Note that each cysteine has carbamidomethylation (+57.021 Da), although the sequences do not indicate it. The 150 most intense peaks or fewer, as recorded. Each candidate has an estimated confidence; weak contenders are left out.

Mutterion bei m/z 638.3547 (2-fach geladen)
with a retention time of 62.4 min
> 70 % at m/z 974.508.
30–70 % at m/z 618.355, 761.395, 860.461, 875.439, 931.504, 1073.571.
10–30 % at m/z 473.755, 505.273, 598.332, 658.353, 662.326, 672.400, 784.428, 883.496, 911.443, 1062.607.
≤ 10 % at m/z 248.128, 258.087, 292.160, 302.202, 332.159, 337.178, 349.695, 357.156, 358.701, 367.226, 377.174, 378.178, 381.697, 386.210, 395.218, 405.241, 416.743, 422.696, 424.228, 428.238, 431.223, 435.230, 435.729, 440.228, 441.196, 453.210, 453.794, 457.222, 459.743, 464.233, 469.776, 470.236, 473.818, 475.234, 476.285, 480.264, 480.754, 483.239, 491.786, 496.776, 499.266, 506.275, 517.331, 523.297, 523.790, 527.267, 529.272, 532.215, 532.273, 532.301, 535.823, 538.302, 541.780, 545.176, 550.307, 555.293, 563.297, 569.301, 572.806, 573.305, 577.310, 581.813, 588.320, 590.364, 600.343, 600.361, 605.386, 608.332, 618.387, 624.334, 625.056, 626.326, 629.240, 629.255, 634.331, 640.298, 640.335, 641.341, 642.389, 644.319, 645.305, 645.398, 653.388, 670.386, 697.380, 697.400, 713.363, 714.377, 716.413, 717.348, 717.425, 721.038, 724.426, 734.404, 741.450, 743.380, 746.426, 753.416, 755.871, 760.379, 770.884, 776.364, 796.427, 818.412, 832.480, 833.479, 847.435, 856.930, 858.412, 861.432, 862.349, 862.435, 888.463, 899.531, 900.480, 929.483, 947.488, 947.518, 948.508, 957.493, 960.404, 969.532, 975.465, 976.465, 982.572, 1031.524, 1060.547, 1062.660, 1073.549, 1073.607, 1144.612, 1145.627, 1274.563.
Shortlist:
  NVYKLPCVVAI, 99%
Theoretical neutral mass: 1274.7057 Da
Mass error: -8.5 ppm
Share of listed intensity explained: 40%
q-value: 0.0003
Neutral mass: 1274.695 Da
Specificity: one end was not made by the enzyme
Order not shown by the fragments: N1-V2, P6-C7
Explained peaks:
- int. PC, 258.087
- y3, 302.202
- b6-NH3^2, 349.695
- int. PCV, 357.156
- b3, 377.174
- int. LPCV, 470.236
- int. KLPC, 499.266
- b4, 505.273
- b4+i, 506.275
- b10^2, 572.806
- a5, 590.364
- b5-H2O, 600.343
- b5, 618.355
- y6, 658.353
- b6-H2O, 697.400
- b7-NH3, 858.412
- b7, 875.439
- y8, 899.531
- b8, 974.508
- y9, 1062.607
- b9, 1073.571
- b10, 1144.612

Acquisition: Proteins were cut into peptides with trypsin.